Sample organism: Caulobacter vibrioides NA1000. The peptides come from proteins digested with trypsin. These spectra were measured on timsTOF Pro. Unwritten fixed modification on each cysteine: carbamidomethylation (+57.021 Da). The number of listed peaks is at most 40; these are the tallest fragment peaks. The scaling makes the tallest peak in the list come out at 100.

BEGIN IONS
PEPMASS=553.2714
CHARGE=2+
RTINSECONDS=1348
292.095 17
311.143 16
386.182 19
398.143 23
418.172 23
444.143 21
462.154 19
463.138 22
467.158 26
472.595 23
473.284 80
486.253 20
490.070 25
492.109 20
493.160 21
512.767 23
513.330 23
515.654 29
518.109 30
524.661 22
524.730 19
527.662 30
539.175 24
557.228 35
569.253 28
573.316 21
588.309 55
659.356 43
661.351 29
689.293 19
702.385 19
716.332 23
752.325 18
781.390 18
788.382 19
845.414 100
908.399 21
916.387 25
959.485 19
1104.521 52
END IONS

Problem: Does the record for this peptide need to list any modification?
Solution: Yes. Modification entry: oxidation on M1.

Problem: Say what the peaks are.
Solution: 473.28 is y4, 588.31 is y5, 659.36 is y6, 788.38 is y7, 845.41 is y8, 386.18 is y7-NH3++

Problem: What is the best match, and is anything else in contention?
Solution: M(+15.99)LGEADIGQR, 99%

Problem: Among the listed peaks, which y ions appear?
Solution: y4, y5, y6, y7 and y8.

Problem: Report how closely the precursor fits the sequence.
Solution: m/z calculated: 553.2690. Resulting error: +4.4 ppm.

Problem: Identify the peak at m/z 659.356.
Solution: Assignment for m/z 659.356: y6, i.e. the last 6 residues (ADIGQR), charge 1+.

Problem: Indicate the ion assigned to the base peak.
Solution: The ion at m/z 845.414 is y8, corresponding to the last 8 residues (GEADIGQR), charge 1+.